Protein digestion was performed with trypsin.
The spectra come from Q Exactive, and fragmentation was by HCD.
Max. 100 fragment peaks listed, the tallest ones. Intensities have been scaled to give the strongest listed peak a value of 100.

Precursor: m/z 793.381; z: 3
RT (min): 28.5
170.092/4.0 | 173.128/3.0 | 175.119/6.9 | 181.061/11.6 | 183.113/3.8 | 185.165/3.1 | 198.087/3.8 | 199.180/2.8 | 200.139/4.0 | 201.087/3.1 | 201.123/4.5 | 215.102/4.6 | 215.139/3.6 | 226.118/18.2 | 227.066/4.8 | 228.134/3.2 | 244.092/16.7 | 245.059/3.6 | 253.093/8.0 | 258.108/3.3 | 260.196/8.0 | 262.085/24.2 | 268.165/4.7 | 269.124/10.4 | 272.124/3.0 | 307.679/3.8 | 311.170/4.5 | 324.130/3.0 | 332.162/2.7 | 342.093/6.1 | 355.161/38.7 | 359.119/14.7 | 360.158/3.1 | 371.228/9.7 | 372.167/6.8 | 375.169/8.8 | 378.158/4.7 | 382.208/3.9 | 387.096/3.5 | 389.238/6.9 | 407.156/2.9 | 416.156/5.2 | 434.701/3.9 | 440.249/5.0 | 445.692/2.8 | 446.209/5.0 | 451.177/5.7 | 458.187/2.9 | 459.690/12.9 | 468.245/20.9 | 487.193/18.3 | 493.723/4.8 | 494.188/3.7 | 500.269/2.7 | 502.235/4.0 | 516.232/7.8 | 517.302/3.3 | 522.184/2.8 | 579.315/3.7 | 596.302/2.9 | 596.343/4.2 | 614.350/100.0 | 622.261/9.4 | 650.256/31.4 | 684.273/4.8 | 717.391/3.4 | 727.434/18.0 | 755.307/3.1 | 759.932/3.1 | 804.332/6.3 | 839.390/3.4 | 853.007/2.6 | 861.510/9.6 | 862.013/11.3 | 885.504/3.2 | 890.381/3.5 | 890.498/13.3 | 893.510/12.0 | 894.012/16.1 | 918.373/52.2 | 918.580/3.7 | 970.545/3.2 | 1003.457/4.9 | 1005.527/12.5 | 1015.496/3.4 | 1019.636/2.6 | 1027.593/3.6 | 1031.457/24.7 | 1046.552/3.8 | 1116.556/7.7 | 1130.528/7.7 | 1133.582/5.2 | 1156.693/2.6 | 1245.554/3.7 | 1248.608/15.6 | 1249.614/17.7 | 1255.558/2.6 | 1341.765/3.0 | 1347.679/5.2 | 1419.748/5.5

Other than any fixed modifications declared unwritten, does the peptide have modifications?
The answer is no.

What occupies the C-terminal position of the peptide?
Lysine (K).

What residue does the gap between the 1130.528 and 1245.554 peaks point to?
Observed 115.026, residue mass 115.027, matched to aspartate (D).

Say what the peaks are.
NI-CO internal 200.139 | VD internal 215.102 | PQ internal 226.118 | NI internal 228.134 | DQ internal 244.092 | HD internal 253.093 | QE internal 258.108 | y2 260.196 | PGN internal 269.124 | y5(2+) 307.679 | AHD internal 324.130 | PQE internal 355.161 | DQD internal 359.119 | y3-H2O 371.228 | b3 372.167 | PGNI internal 382.208 | y3 389.238 | QDY internal 407.156 | HDY internal 416.156 | b8-NH3(2+) 451.177 | VDQD internal 458.187 | b8(2+) 459.690 | LPQE internal 468.245 | b4 487.193 | y4-NH3 500.269 | b9(2+) 516.232 | y4 517.302 | DQDY internal 522.184 | PGNIVD internal 596.302 | y5-H2O 596.343 | y5 614.350 | a5 622.261 | b5 650.256 | y6 727.434 | b7 804.332 | a8 890.381 | y7 890.498 | b8 918.373 | a9 1003.457 | y8 1005.527 | b9 1031.457 | y9-NH3 1116.556 | b10 1130.528 | y9 1133.582 | b11 1245.554 | y10 1248.608 | y10 13C 1249.614 | y11 1347.679

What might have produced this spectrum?
YAHDYPGNIVDQDYLPQEIK, 99%

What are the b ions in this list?
b3, b4, b5, b7, b8, b9, b10 and b11.

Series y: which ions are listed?
y2, y3, y4, y5, y6, y7, y8, y9, y10 and y11.

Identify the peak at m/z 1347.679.
What appears at m/z 1347.679 is y11, namely the last 11 residues (VDQDYLPQEIK), charge 1+.